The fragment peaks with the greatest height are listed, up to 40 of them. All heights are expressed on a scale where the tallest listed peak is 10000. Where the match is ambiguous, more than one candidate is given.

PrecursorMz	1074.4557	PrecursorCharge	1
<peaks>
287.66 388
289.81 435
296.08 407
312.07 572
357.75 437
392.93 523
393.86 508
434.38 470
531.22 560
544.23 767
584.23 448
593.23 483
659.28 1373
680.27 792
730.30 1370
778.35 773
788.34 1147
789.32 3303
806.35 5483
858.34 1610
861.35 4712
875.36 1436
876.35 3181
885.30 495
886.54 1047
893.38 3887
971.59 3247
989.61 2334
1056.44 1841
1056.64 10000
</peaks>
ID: NVMGEQFSY [99%]
PTMs: none
Molecular formula: C47H67N11O16S
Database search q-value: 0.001
Precursor neutral mass: 1073.448 Da
Order not shown by the fragments: N1-V2, G4-E5
Identified fragments:
<peaks>
287.66 388 ?
289.81 435 ?
296.08 407 ?
312.07 572 ?
357.75 437 ?
392.93 523 ?
393.86 508 ?
434.38 470 ?
531.22 560 b5+
544.23 767 y4+
584.23 448 ?
593.23 483 ?
659.28 1373 b6+
680.27 792 ?
730.30 1370 y6+
778.35 773 a7+
788.34 1147 b7-H2O+
789.32 3303 b7-NH3+
806.35 5483 b7+
858.34 1610 ?
861.35 4712 y7+
875.36 1436 b8-H2O+
876.35 3181 b8-NH3+
885.30 495 ?
886.54 1047 ?
893.38 3887 b8+
971.59 3247 ?
989.61 2334 ?
1056.44 1841 precursor-H2O+
1056.64 10000 ?
</peaks>

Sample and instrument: The sample was sourced from Homo sapiens. Sample details: material: peripheral blood mononuclear cells; clinical group: acute myeloid leukemia; extract: HLA-bound peptides (immunoprecipitation). No protease step here; the peptides were measured undigested. The experiment used CID for fragmentation.